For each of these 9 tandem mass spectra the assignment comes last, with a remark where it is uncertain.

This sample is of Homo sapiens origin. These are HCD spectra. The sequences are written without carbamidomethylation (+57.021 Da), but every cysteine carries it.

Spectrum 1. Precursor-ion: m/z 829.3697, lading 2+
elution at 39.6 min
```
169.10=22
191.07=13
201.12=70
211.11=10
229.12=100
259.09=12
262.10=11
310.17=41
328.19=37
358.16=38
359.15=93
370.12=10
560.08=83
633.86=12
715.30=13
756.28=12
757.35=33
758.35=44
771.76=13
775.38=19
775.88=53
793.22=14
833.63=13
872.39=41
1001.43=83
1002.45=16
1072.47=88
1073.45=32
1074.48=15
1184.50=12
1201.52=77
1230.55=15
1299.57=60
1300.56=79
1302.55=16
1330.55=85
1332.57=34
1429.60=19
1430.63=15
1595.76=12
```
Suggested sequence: EVVEEAENGRDAPAN(+0.98)G - confident, 99%
Ion assignments: 191.07 is y2; 262.10 is y3; 359.15 is y4; 758.35 is y8; 872.39 is y9; 1001.43 is y10; 1072.47 is y11; 1201.52 is y12; 1330.55 is y13; 1429.60 is y14; 715.30 is y14^2; 229.12 is b2; 328.19 is b3; 1299.57 is b12; 1184.50 is y12-NH3; 211.11 is b2-H2O; 310.17 is b3-H2O; 201.12 is a2; 169.10 is int AP; 259.09 is int EE; 358.16 is int VEE; 1300.56 is b12 13C

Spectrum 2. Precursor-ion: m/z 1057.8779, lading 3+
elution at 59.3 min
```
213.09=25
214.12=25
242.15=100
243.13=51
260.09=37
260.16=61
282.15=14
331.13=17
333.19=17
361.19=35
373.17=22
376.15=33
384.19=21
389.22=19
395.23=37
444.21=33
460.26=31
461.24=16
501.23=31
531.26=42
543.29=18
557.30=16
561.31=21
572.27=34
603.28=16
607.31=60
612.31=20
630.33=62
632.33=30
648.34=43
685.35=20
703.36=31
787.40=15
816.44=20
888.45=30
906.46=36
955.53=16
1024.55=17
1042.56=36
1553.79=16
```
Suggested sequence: AAAFVTSPPLSPDPTTPDYINSLLASGDLQL - probable, 90%
Ion assignments: 260.16 is y2; 632.33 is y6; 703.36 is y7; 816.44 is y8; 214.12 is b3; 361.19 is b4; 460.26 is b5; 561.31 is b6; 648.34 is b7; 955.53 is b10; 1042.56 is b11; 1553.79 is b16; 242.15 is y2-H2O; 243.13 is y2-NH3; 685.35 is y7-H2O; 543.29 is b6-H2O; 630.33 is b7-H2O; 1024.55 is b11-H2O; 333.19 is a4; 213.09 is int PD; 260.09 is int SGD; 282.15 is int SPP; 331.13 is int ASGD; 373.17 is int SGDL; 376.15 is int PDY; 389.22 is int AAFV; 395.23 is int SPPL; 607.31 is int PPLSPD

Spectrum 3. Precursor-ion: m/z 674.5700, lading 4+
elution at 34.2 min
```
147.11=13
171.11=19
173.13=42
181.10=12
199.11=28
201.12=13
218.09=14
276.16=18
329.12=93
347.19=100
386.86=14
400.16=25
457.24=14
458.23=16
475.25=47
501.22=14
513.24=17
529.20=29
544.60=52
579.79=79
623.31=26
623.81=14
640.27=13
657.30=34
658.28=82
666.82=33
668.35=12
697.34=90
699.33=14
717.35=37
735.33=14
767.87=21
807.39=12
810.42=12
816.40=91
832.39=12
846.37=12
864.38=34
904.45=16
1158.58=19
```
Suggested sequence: SLPTYSTGGAEPTTSSPGGHLPSHGSGR - probable, 90%
Ion assignments: 697.34 is y7; 810.42 is y8; 1158.58 is y12; 579.79 is y12^2; 386.86 is y12^3; 623.31 is y13^2; 666.82 is y14^2; 717.35 is y15^2; 767.87 is y16^2; 816.40 is y17^2; 544.60 is y17^3; 832.39 is y26^3; 201.12 is b2; 807.39 is b8; 173.13 is a2; 171.11 is int PT-CO; 181.10 is int PT-H2O; 199.11 is int PT; 475.25 is int LPTY

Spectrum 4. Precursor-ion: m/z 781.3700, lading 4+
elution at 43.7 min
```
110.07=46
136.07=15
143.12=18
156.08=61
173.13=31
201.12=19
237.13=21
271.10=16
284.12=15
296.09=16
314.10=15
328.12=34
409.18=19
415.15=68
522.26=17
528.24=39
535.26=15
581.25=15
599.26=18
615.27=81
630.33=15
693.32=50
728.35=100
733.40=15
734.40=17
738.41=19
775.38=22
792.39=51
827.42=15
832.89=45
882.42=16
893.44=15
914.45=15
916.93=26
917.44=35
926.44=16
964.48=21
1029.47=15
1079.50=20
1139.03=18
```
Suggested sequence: HVGDLGNVTADKDGVADVSIEDSVISLSGDH as its M+1 isotope - probable, 90%
Ion assignments: 156.08 is y1; 271.10 is y2; 328.12 is y3; 415.15 is y4; 528.24 is y5; 615.27 is y6; 728.35 is y7; 827.42 is y8; 914.45 is y9; 1029.47 is y10; 237.13 is b2; 409.18 is b4; 522.26 is b5; 693.32 is b7; 792.39 is b8; 893.44 is b9; 964.48 is b10; 1079.50 is b11; 775.38 is b16^2; 832.89 is b17^2; 882.42 is b18^2; 916.93 is b19-H2O^2; 1139.03 is b23-H2O^2; 173.13 is int VT-CO; 201.12 is int VT; 110.07 is H immonium; 917.44 is b19-H2O^2 13C

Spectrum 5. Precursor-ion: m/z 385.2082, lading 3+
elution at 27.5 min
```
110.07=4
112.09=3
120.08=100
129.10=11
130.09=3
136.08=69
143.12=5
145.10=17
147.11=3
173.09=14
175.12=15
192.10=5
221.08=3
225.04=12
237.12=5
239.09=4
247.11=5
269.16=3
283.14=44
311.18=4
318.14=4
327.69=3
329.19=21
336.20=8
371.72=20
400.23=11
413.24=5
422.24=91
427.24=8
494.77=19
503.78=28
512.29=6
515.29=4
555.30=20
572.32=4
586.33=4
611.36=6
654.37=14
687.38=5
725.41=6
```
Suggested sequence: FYTAVSRPGR - confident, 99%
Ion assignments: 175.12 is y1; 329.19 is y3; 572.32 is y5; 336.20 is y6^2; 371.72 is y7^2; 422.24 is y8^2; 503.78 is y9^2; 311.18 is y3-H2O; 555.30 is y5-NH3; 654.37 is y6-NH3; 327.69 is y6-NH3^2; 725.41 is y7-NH3; 413.24 is y8-H2O^2; 494.77 is y9-H2O^2; 283.14 is a2; 145.10 is int TA-CO; 173.09 is int TA; 112.09 is R-NH3 immonium; 120.08 is F immonium; 136.08 is Y immonium

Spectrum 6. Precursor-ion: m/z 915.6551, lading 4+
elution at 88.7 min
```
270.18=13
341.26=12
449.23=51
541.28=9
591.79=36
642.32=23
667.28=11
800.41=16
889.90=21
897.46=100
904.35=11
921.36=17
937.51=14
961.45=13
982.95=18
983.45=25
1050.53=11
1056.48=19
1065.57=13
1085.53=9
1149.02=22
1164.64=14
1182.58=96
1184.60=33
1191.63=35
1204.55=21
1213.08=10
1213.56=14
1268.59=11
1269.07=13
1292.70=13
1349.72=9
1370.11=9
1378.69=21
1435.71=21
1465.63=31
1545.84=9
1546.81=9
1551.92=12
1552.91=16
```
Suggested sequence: N(+0.98)QSQGYNQWQQGQFWGQKPWSQHYHQGYY - unlikely, 25% / NQ(+0.98)SQGYNQWQQGQFWGQKPWSQHYHQGYY - unlikely, 20% / NQSQ(+0.98)GYNQWQQGQFWGQKPWSQHYHQGYY - unlikely, 15% / NQSQGYN(+0.98)QWQQGQFWGQKPWSQHYHQGYY - unlikely, 15% / something else - unlikely, 25%
Positional isomers that this scan does not fully resolve.
Ion assignments (first sequence): 667.28 is y5; 1465.63 is y11; 889.90 is y14^2; 982.95 is y15^2; 1056.48 is y16^2; 1149.02 is y18^2; 1370.11 is y21^2; 921.36 is b8; 1204.55 is y19-NH3^2; 904.35 is b8-NH3; 983.45 is y15^2 13C

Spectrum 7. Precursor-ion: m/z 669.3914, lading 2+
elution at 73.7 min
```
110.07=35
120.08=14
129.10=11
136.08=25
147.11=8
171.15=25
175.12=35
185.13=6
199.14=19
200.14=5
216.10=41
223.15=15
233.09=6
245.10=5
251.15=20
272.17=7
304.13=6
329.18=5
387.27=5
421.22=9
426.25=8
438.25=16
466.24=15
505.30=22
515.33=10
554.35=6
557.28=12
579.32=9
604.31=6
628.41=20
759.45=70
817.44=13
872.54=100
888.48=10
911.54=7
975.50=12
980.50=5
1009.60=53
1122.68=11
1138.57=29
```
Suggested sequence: TNLHLMLQLVR - confident, 99%
Ion assignments: 175.12 is y1; 387.27 is y3; 515.33 is y4; 628.41 is y5; 759.45 is y6; 872.54 is y7; 1009.60 is y8; 505.30 is y8^2; 1122.68 is y9; 216.10 is b2; 329.18 is b3; 466.24 is b4; 579.32 is b5; 438.25 is a4; 223.15 is int LH-CO; 251.15 is int LH; 110.07 is H immonium

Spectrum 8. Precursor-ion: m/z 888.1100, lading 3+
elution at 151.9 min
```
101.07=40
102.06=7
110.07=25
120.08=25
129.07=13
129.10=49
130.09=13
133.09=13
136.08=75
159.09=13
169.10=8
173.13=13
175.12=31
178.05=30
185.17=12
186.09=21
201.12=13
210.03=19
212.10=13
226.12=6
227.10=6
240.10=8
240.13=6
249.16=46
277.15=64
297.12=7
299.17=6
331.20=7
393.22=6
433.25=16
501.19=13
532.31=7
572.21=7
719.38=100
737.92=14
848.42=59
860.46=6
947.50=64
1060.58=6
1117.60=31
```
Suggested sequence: YLVGVSDPN(+0.98)SQAGQQGLVEPTQFAR - unlikely, 25% / YLVGVSDPNSQ(+0.98)AGQQGLVEPTQFAR - unlikely, 20% / YLVGVSDPNSQAGQ(+0.98)QGLVEPTQFAR - unlikely, 20% / YLVGVSDPNSQAGQQ(+0.98)GLVEPTQFAR - unlikely, 20% / something else - unlikely, 15%
Positional isomers that this scan does not fully resolve.
Ion assignments (first sequence): 175.12 is y1; 393.22 is y3; 719.38 is y6; 848.42 is y7; 947.50 is y8; 1060.58 is y9; 1117.60 is y10; 277.15 is b2; 433.25 is b4; 532.31 is b5; 249.16 is a2; 129.07 is int AG; 186.09 is int GQ; 227.10 is int EP; 299.17 is int QGL; 101.07 is Q immonium; 102.06 is E immonium; 120.08 is F immonium; 136.08 is Y immonium

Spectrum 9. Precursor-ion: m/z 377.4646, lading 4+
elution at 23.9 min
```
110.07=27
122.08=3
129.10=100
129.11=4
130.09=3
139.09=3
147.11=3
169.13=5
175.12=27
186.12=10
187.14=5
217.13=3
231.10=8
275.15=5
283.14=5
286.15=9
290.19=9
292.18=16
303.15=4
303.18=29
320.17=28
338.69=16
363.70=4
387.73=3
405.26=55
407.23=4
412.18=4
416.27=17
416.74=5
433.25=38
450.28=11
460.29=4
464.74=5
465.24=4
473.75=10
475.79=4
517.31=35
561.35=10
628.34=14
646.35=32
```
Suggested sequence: RYLKN(+0.98)GKETLQR - confident, 99%
Ion assignments: 175.12 is y1; 303.18 is y2; 517.31 is y4; 646.35 is y5; 387.73 is y6^2; 473.75 is y8^2; 320.17 is b2; 433.25 is b3; 217.13 is b3^2; 561.35 is b4; 338.69 is b5^2; 286.15 is y2-NH3; 628.34 is y5-H2O; 407.23 is y7-H2O^2; 464.74 is y8-H2O^2; 465.24 is y8-NH3^2; 303.15 is b2-NH3; 129.11 is a1; 292.18 is a2; 405.26 is a3; 186.12 is int GK; 231.10 is int ET